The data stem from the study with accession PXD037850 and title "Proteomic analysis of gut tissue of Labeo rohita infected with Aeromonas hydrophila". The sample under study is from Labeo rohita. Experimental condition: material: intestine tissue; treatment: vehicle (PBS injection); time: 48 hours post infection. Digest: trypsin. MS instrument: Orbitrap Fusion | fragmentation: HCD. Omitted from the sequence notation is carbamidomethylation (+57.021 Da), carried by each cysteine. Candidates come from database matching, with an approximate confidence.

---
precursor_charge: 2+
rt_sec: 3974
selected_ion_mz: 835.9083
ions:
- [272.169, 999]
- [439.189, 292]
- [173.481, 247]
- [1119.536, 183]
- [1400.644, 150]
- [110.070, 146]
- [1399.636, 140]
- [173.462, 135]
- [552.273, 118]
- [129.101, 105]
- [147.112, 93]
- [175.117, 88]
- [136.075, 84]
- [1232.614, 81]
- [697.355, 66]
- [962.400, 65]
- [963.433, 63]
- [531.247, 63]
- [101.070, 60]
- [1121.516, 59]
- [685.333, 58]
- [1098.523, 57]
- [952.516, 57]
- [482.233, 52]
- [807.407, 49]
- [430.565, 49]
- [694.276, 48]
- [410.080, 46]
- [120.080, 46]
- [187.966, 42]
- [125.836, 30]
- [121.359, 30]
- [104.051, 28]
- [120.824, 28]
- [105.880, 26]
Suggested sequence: DSVHIGVVQFSDDPR - 0.90
Modified residues: none; Calculated mass: 1669.8060 Da; Error: -2.4 ppm; From protein: Collagen alpha-6(VI) chain (H4Q32_017381, A0ABQ8LZM1); Precursor neutral mass: 1669.802 Da; Order not shown by the fragments: D1-H4, G6-D13
Peak identities: 272.169 (y2), 439.189 (b4), 1119.536 (y10), 1400.644 (b13 isotope), 110.070 (immonium H), 1399.636 (b13), 552.273 (b5), 175.117 (y1), 1232.614 (y11), 101.070 (immonium Q), 120.080 (immonium F)